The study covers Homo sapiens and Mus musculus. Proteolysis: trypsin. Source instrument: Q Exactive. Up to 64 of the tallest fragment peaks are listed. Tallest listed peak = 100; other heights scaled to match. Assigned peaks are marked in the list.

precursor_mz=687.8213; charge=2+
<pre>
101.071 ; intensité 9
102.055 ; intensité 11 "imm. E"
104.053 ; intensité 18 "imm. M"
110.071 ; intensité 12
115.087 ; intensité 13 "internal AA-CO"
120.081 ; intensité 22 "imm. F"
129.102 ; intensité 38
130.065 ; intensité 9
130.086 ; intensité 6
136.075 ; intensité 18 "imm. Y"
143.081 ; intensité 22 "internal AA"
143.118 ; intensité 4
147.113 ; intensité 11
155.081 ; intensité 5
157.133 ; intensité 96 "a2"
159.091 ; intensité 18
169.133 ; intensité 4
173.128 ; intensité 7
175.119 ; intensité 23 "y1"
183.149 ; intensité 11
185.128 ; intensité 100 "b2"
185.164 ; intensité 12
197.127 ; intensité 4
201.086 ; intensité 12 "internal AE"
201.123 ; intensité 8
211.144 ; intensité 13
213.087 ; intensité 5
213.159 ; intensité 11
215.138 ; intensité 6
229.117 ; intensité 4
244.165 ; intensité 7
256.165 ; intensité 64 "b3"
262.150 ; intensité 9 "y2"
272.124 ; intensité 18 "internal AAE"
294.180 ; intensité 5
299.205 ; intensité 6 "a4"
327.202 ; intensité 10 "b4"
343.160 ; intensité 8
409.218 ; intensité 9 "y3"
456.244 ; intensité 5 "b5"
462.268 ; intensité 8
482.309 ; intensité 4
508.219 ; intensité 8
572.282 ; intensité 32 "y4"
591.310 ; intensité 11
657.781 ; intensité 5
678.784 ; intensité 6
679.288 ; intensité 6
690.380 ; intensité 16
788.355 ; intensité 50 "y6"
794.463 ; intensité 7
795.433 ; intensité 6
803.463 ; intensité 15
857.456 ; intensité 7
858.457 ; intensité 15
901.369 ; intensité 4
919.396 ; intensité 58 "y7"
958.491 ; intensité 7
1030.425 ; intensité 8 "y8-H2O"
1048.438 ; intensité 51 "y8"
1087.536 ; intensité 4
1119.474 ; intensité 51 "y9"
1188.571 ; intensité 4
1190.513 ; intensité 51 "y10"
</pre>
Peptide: ALAAEMTDYFSR
Confidence: high
Formula: C60H91N15O20S; Monoisotopic mass: 1373.6286 Da; Explained intensity: 68%; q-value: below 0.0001; Organism: Homo sapiens; Precursor neutral mass: 1373.628 Da